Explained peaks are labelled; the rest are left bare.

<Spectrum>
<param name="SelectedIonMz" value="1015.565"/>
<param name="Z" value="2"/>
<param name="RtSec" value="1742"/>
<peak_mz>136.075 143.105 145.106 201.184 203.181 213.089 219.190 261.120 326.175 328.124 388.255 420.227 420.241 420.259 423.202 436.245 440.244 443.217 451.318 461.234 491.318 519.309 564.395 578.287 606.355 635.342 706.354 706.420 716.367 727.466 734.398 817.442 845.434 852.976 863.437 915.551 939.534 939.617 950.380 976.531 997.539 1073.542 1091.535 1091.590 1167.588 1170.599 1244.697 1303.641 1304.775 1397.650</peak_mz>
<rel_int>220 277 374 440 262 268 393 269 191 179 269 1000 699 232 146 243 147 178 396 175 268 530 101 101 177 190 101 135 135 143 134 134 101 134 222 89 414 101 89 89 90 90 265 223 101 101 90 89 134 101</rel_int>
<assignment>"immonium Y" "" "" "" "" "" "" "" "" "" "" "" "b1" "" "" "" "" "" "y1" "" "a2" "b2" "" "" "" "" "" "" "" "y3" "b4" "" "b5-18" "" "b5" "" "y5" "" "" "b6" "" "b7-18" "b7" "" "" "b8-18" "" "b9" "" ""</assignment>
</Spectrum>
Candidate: (+304.21)-DVSQELDPDLYK(+304.21)
P(correct): 0.99
Formula: C76[13C]14H144N20[15N]2O30
Theoretical neutral mass: 2029.0829 Da
Backbone bonds with an ion: 8 of 11
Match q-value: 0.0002
From protein: Islet cell autoantigen 1 (Ica1, Q63054)
Taxon: Rattus norvegicus
Order not shown by the fragments: S3-Q4, P8-D9, L10-Y11

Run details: Species of origin: Rattus norvegicus. Sample details: strain: Sprague-Dawley; material: whole brain tissue; time: 24 h after surgery; mixed groups: cecal ligation and puncture sepsis and sham surgery. Digested with trypsin. The data come from TripleTOF 5600.